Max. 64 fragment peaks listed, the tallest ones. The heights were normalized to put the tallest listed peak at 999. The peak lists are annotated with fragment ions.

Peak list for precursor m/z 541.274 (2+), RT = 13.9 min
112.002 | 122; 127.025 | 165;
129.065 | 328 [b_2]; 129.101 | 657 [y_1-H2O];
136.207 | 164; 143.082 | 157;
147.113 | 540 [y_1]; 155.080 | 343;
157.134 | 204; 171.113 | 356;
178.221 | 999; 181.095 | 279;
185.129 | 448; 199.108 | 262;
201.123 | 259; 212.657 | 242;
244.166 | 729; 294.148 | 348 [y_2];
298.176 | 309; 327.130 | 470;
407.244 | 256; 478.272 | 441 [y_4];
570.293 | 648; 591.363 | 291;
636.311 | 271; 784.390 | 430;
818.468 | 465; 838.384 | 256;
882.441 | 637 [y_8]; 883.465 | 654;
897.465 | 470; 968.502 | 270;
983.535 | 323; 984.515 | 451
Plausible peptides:
* AGAGSM(ox)IALM(ox)K | 99%
Modifications: oxidation on M6 and oxidation on M10; Theoretical neutral mass: 1080.5308 Da; Matched intensity: 22%; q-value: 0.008; Source protein: Uncharacterized protein (I4F81_008087, A0ACC3C6Y4); Position in protein: 407-417; Neutral mass: 1080.533 Da; Stretches of unproven order: A1-G2, G4-I7, A8-L9

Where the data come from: Sample origin: Pyropia haitanensis. Sample conditions: material: thalli; treatment: hydrated (control). The digesting enzyme was trypsin. Data were collected with HCD fragmentation on Orbitrap Fusion Lumos.